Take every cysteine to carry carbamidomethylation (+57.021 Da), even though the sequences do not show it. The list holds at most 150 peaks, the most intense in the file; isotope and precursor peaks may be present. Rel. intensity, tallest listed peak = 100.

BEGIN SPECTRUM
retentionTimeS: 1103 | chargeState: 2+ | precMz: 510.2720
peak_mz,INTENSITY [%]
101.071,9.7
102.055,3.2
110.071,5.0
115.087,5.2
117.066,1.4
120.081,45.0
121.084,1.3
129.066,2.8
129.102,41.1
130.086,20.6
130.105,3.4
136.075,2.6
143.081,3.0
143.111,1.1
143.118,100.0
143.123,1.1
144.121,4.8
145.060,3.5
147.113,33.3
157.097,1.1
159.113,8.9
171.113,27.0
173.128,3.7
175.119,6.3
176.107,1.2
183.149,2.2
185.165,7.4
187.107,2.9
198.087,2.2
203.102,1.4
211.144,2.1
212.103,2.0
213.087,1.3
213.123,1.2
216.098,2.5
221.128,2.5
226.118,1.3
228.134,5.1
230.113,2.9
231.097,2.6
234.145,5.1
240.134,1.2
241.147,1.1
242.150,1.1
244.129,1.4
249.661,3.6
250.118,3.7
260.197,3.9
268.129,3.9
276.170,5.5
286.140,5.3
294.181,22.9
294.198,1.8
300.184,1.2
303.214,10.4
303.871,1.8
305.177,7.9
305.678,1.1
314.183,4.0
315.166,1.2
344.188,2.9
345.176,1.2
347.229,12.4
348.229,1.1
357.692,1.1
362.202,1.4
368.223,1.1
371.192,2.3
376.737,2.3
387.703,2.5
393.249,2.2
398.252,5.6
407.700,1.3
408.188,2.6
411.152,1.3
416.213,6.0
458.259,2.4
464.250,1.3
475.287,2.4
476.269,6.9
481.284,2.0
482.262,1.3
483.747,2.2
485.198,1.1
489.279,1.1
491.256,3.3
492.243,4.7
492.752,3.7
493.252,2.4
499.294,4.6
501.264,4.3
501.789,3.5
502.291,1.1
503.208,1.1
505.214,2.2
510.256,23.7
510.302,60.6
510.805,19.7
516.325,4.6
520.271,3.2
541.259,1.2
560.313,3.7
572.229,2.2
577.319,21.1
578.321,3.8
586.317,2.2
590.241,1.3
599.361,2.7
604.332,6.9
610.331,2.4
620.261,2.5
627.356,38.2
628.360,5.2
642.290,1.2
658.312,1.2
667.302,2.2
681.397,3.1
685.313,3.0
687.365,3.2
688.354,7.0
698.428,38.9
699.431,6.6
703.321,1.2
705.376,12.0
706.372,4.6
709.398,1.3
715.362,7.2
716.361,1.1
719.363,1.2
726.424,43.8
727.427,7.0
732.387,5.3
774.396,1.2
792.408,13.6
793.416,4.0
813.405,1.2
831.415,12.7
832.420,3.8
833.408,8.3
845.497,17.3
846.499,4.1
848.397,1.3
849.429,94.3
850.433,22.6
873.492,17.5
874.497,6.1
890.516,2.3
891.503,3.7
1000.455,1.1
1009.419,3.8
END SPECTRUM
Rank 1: GLGSQTESLK
Reliability: 0.99
Chemical formula: C42H74N12O17 | Precursor error: -0.0 ppm | Bonds covered: 8 of 9 | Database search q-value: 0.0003 | Organism: Homo sapiens | Observed mass: 1018.529 Da | Residues the ladder does not order: G1-L2
Fragment matches:
imm(Q): 101.071
imm(E): 102.055
int GS-CO: 117.066
y1-H2O+: 129.102
y1-NH3+: 130.086
y1-H2O+ M+1: 130.105
a2+: 143.118
a2+ M+1: 144.121
int GS: 145.060
y1+: 147.113
b2+: 171.113
int SQ-H2O: 198.087
int TE-CO: 203.102
int QT-H2O: 212.103
int TE-H2O: 213.087
int SQ: 216.098
b3+: 228.134
int QT: 230.113
int TE: 231.097
y2+: 260.197
b4+: 315.166
y6-H2O++: 344.188
y3+: 347.229
y3+ M+1: 348.229
y7-H2O++: 387.703
y8-H2O++: 416.213
y4-H2O+: 458.259
y4+: 476.269
prec-H2O++: 501.264
y5+: 577.319
y5+ M+1: 578.321
y6-H2O+: 687.365
y6-NH3+: 688.354
y6+: 705.376
y7-H2O+: 774.396
y7+: 792.408
y7+ M+1: 793.416
y8-H2O+: 831.415
y8-H2O+ M+1: 832.420
y8+: 849.429
y8+ M+1: 850.433
Probable second peptide in the scan: KKLEAQVQELQSK [z=3] - y2+ 234.145, y3+ 362.202, y4+ 475.287, y5+ 604.332, y6+ 732.387

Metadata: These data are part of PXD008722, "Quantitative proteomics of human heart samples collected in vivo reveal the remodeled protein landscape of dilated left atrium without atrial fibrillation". The sample was prepared from Homo sapiens. Conditions of this sample: material: right atrium biopsy; clinical group: mitral valve regurgitation; fraction: 4. Digestion of the proteins employed trypsin. Fragmentation was carried out by HCD, with Q Exactive as the instrument.